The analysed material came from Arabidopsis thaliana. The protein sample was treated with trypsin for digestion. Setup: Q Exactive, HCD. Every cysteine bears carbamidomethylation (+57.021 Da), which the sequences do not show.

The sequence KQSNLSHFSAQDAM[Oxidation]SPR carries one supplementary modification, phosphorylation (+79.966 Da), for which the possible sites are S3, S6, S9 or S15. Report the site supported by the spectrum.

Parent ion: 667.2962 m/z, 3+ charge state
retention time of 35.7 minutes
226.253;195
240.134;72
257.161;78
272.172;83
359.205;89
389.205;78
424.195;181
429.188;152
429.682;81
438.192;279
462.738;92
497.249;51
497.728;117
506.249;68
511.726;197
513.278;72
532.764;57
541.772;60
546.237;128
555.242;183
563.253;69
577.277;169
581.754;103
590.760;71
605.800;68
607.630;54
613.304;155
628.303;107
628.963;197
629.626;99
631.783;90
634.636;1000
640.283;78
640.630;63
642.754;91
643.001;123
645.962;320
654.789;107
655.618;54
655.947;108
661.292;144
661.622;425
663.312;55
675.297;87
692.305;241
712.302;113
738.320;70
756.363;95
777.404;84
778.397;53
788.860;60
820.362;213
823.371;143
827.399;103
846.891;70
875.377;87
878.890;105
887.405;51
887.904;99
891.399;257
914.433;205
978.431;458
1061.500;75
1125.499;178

y12^2 at 675.297 and y14^2 at 788.860: consistent with S3, not with S6. Compatible with b7^2 at 438.192, b8^2 at 511.726 and y9 at 978.431: S3. Not compatible: S9. The site that agrees with b7^2 at 438.192, y8 at 891.399 and y9 at 978.431 is S3 and not S15. The site turns out to be S3: KQS[Phospho]NLSHFSAQDAM[Oxidation]SPR.

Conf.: 98%
Matched peaks:
272.172 → y2
359.205 → y3
577.277 → y5
692.305 → y6
820.362 → y7
891.399 → y8
978.431 → y9
1125.499 → y10
563.253 → y10^2
631.783 → y11^2
675.297 → y12^2
788.860 → y14^2
257.161 → b2
738.320 → b6
875.377 → b7
438.192 → b7^2
511.726 → b8^2
555.242 → b9^2
590.760 → b10^2
654.789 → b11^2
712.302 → b12^2
513.278 → y5-64
628.303 → y6-64
756.363 → y7-64
827.399 → y8-64
914.433 → y9-64
1061.500 → y10-64
823.371 → y15-98^2
887.405 → y16-98^2
240.134 → b2-17
777.404 → b7-98
389.205 → b7-98^2
429.188 → b7-18^2
429.682 → b7-17^2
462.738 → b8-98^2
546.237 → b9-18^2
541.772 → b10-98^2
581.754 → b10-18^2
605.800 → b11-98^2
663.312 → b12-98^2
634.636 → prec-98^3
645.962 → prec-64^3
661.292 → prec-18^3
661.622 → prec-17^3
887.904 → y16-98^2+i